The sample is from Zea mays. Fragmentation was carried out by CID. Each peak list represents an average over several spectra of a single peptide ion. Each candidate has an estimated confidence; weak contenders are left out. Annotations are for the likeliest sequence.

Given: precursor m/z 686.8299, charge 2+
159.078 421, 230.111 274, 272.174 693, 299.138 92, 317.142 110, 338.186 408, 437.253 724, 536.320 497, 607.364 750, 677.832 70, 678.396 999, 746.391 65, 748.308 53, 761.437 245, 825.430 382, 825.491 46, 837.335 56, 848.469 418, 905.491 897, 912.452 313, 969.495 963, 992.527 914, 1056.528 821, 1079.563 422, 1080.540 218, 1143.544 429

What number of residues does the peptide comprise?
The peptide is 14 residues long.

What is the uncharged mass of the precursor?
That works out to 1371.645 Da: (m/z − 1.00728) × 2.

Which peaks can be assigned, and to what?
678.396 -> y(6) | 969.495 -> y(9) | 992.527 -> y(10)-CH4SO | 905.491 -> y(9)-CH4SO | 1056.528 -> y(10) | 607.364 -> y(5) | 437.253 -> y(3) | 536.320 -> y(4) | 1143.544 -> y(11) | 1079.563 -> y(11)-CH4SO | 159.078 -> b(2) | 848.469 -> y(8)-CH4SO | 338.186 -> y(2) | 825.430 -> y(7) | 912.452 -> y(8) | 230.111 -> b(3) | 761.437 -> y(7)-CH4SO | 317.142 -> b(4) | 299.138 -> b(4)-H2O | 677.832 -> p-H2O 2+ | 837.335 -> b(10) | 748.308 -> b(9)-H2O

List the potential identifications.
#1 TGASSGSM(ox)AAVVYR | 99%

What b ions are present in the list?
b2, b3, b4 and b10.

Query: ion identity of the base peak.
The peak at m/z 678.396 is the ion y(6), which here means the last 6 residues (AAVVYR), charge 1+.

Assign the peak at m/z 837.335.
m/z: 837.335 | Ion: b(10) | Description: the first 10 residues (TGASSGSMAA), charge 1+